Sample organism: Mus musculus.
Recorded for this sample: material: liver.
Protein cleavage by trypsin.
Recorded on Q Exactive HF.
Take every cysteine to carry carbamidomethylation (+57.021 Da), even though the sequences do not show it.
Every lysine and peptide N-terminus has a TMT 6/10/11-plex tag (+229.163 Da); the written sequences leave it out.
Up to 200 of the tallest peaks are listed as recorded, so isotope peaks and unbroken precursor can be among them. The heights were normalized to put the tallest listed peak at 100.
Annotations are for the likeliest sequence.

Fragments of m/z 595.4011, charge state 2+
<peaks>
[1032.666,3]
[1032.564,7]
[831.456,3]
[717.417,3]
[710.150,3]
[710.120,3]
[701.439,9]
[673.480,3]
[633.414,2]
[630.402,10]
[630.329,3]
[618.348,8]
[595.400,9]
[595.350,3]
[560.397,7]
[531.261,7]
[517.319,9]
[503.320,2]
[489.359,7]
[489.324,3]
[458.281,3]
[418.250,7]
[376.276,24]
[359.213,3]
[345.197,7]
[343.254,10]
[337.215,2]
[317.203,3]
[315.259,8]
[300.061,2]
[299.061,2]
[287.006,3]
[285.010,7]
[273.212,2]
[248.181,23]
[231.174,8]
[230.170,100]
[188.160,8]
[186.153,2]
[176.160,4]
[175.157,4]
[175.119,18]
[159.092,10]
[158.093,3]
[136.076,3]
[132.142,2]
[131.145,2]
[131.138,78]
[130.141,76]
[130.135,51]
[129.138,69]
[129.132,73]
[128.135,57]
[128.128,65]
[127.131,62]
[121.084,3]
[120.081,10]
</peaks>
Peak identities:
mz,ion
127.131,reporter
128.128,reporter
128.135,reporter
129.132,reporter
129.138,reporter
130.135,reporter
130.141,reporter
131.138,reporter
131.145,reporter
132.142,reporter M+1
230.170,whole tag
231.174,whole tag M+1
317.203,b1
376.276,y1
418.250,b2
489.324,a3
489.359,y2
517.319,b3
560.397,y3
595.400,precursor 2+
630.402,b4
673.480,y4
701.439,b5
Best hit: STVLALK - 0.99
Elemental formula: C49[13C]8H102N10[15N]2O14 | Intensity explained: 80% | Observed mass: 1188.788 Da | Residues the ladder does not order: none